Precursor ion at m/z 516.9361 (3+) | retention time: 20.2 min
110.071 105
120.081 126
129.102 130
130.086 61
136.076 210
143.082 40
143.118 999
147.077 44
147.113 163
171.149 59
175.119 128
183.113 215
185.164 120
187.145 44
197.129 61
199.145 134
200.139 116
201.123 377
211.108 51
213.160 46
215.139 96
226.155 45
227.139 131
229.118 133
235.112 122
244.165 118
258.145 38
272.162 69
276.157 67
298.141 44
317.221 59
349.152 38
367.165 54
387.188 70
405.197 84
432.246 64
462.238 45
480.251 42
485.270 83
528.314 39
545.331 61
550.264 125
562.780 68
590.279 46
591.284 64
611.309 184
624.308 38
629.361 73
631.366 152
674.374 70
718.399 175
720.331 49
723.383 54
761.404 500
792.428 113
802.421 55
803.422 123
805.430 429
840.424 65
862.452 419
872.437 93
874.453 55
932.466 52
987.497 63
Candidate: VLDPHFLHQTADR
Reliability: fairly confident, 90%
Could also be: none
Explained intensity: 13%; Bonds covered: 8 of 12; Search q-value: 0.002; Order not fixed by the main ion series: V1-L2, L7-H8, T10-D12
Peak labels:
110.071 105 imm H
120.081 126 imm F
129.102 130 unassigned
130.086 61 unassigned
136.076 210 unassigned
143.082 40 unassigned
143.118 999 unassigned
147.077 44 unassigned
147.113 163 unassigned
171.149 59 unassigned
175.119 128 y1
183.113 215 unassigned
185.164 120 a2
187.145 44 unassigned
197.129 61 unassigned
199.145 134 unassigned
200.139 116 unassigned
201.123 377 unassigned
211.108 51 unassigned
213.160 46 b2
215.139 96 unassigned
226.155 45 unassigned
227.139 131 unassigned
229.118 133 unassigned
235.112 122 unassigned
244.165 118 unassigned
258.145 38 unassigned
272.162 69 unassigned
276.157 67 unassigned
298.141 44 unassigned
317.221 59 unassigned
349.152 38 unassigned
367.165 54 unassigned
387.188 70 unassigned
405.197 84 unassigned
432.246 64 unassigned
462.238 45 y4
480.251 42 b8^2
485.270 83 unassigned
528.314 39 unassigned
545.331 61 unassigned
550.264 125 unassigned
562.780 68 y9^2
590.279 46 y5
591.284 64 unassigned
611.309 184 y10^2
624.308 38 unassigned
629.361 73 unassigned
631.366 152 unassigned
674.374 70 unassigned
718.399 175 unassigned
720.331 49 unassigned
723.383 54 unassigned
761.404 500 unassigned
792.428 113 unassigned
802.421 55 unassigned
803.422 123 unassigned
805.430 429 unassigned
840.424 65 y7
862.452 419 unassigned
872.437 93 unassigned
874.453 55 unassigned
932.466 52 unassigned
987.497 63 y8

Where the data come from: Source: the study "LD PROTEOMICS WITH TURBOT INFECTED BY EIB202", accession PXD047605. Organism(s): Scophthalmus maximus. Sample details: material: liver lipid droplets; time: 48 hours post-injection; treatment: PBS injection (control). Digested with trypsin. How were the spectra acquired? On Q Exactive HF, using HCD.